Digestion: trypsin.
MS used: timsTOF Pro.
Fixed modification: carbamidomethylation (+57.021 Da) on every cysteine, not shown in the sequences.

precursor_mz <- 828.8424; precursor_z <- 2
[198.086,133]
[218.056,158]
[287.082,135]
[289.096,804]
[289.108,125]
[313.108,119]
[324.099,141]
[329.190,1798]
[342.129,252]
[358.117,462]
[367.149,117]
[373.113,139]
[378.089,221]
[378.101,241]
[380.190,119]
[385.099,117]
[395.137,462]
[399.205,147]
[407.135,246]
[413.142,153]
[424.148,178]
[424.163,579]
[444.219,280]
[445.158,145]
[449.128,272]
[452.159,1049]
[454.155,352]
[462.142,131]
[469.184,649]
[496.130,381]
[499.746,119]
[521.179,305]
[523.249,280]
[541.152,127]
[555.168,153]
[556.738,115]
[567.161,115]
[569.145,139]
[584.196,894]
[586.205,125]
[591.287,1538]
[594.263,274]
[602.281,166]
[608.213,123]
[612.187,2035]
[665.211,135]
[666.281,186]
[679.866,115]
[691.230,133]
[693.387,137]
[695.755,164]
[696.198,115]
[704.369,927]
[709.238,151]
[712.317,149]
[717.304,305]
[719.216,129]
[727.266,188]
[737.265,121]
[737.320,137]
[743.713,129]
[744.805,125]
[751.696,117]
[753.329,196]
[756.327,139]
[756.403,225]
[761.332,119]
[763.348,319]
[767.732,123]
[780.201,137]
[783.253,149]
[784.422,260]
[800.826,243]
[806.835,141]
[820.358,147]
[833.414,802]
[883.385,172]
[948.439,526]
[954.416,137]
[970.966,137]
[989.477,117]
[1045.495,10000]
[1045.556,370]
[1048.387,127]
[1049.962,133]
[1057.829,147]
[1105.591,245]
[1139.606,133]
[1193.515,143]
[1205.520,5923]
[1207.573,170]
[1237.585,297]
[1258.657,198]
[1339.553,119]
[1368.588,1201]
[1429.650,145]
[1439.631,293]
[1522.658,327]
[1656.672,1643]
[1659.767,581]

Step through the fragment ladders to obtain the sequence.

At charge 2+, a precursor m/z of 828.8424 gives a neutral mass of 1655.670 Da.

Stepping through the y ions from the C-terminus, beginning from water plus a proton (19.018):
y ion 329.190: +310.172 = unidentified residues
y ion 444.219: +115.029 = D
y ion 591.287: +147.068 = F
y ion 704.369: +113.082 = L/I
y ion 833.414: +129.045 = E
y ion 948.439: +115.025 = D
y ion 1045.495: +97.056 = P
y ion 1205.520: +160.025 = C(+57.02)
y ion 1368.588: +163.068 = Y
y ion 1439.631: +71.043 = A
Taking the last y ion from MH+ leaves 217.05 = a gap that fits C(+57.02) + G (order open)

In the b series, reading runs from the N-terminus and begins at a proton (1.007):
b2 218.056: +217.049 = a gap that fits C(+57.02) + G (order open)
b3 289.096: +71.040 = A
b4 452.159: +163.063 = Y
b5 612.187: +160.028 = C(+57.02)
b6 709.238: +97.051 = P

Result: <gap 217.049>AYCPDELFD<gap 310.172>, incomplete where a mass is shown. Read L as L or I.

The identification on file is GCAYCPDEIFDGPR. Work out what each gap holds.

217.049 = GC(+57.02) (calculated 217.052)
310.172 = GPR (calculated 310.175)
Whole peptide: calculated 1655.671 Da, measured 1655.670.

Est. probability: 99%
Identified fragments: y3 (329.190); y4 (444.219); y5 (591.287); y6 (704.369); y7 (833.414); y8 (948.439); y9 (1045.495); y9++ (523.249); y10 (1205.520); y11 (1368.588); y12 (1439.631); b2 (218.056); b3 (289.096); b4 (452.159); b5 (612.187); b6 (709.238); y10-H2O++ (594.263); b6-H2O (691.230); b9-H2O (1048.387); a4 (424.163); a5 (584.196); parent (1656.672); int. YC (324.099); int. PDE (342.129); int. CPD (373.113); int. CAY (395.137); int. CAYC (555.168); int. PDEIF (602.281); int. PDEIFD (717.304)